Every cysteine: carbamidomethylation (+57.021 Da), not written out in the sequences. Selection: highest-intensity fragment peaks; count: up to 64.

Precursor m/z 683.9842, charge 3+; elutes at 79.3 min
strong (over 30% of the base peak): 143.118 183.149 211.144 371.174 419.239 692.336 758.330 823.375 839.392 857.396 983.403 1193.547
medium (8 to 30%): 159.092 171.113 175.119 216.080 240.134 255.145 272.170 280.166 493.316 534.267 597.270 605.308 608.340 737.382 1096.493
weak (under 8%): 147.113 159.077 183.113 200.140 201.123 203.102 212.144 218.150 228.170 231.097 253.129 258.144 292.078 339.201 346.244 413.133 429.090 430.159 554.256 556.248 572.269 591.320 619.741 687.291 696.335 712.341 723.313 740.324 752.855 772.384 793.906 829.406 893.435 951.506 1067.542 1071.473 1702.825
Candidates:
* EKANEDAVPLCMSADFPR - almost certain, 99%
Modifications: only the fixed ones
Elemental formula: C86H136N24O30S2
Calculated monoisotopic mass: 2048.9296 Da
Explained intensity: 82%
Cleavages seen: 14 of 17
Source protein: Alpha-ketoglutarate-dependent dioxygenase FTO (FTO, Q9C0B1)
Species: Homo sapiens
Observed mass: 2048.931 Da
Stretches of unproven order: E1-K2, A3-E5
Assignments: {"int. AV-CO": 143.12, "int. SA": 159.08, "int. AV": 171.11, "y1": 175.12, "int. PL-CO": 183.15, "int. KA": 200.14, "int. PL": 211.14, "int. PL isotope": 212.14, "b2-H2O": 240.13, "y2-NH3": 255.15, "b2": 258.14, "y2": 272.17, "int. CM": 292.08, "int. PLC": 371.17, "y3": 419.24, "int. ANED": 430.16, "y4": 534.27, "b5-H2O": 554.26, "b5": 572.27, "y10++": 597.27, "y5": 605.31, "b6": 687.29, "y6": 692.34, "b13++": 723.31, "b7-H2O": 740.32, "b7": 758.33, "y7": 823.38, "a8": 829.41, "b8-H2O": 839.39, "b8": 857.40, "y8": 983.40, "b10": 1067.54, "y9": 1096.49, "y10": 1193.55}

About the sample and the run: organism=Homo sapiens. Experimental condition: material: cultured cells; fraction: HILIC fraction 13. Cleavage enzyme: trypsin. The technique used to fragment the peptides was HCD.